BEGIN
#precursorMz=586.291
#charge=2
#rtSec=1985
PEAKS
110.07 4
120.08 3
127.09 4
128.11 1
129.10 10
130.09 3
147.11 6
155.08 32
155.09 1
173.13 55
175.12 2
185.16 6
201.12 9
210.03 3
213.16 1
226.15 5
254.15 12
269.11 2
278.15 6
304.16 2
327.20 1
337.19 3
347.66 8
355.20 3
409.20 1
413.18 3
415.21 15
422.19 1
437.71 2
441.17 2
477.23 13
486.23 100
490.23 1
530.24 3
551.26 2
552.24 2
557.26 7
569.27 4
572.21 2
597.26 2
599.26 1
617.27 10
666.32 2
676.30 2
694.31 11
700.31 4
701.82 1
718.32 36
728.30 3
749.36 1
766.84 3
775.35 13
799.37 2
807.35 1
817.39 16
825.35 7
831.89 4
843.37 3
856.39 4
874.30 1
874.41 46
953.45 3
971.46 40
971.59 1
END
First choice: SIPGVTSDHMK
Estimated confidence: very strong, 99%
Other candidates: none close
Calculated mass: 1170.5703 Da; Share of listed intensity explained: 81%; Bonds covered: 9 of 10; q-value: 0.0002; Protein match: Uncharacterized protein (LOC100306653, C6T0B5); Taxon: Glycine max
Peak labels: 147.11: y(1)+, 278.15: y(2)+, 415.21: y(3)+, 530.24: y(4)+, 617.27: y(5)+, 718.32: y(6)+, 817.39: y(7)+, 409.20: y(7)++, 874.41: y(8)+, 437.71: y(8)++, 971.46: y(9)+, 486.23: y(9)++, 201.12: b(2)+, 355.20: b(4)+, 129.10: y(1)-H2O+, 130.09: y(1)-NH3+, 599.26: y(5)-H2O+, 700.31: y(6)-H2O+, 799.37: y(7)-H2O+, 856.39: y(8)-H2O+, 953.45: y(9)-H2O+, 477.23: y(9)-H2O++, 337.19: b(4)-H2O+, 173.13: a(2)+, 327.20: a(4)+, 127.09: internal PG-CO, 155.08: internal PG, 254.15: internal PGV, 269.11: internal HM, 441.17: internal TSDH, 557.26: internal PGVTSD, 110.07: imm. H

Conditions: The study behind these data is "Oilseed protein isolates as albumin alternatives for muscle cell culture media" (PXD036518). The peptides come from proteins digested with trypsin. For these measurements the instrument was Orbitrap Exploris 480 and fragmentation was done by HCD.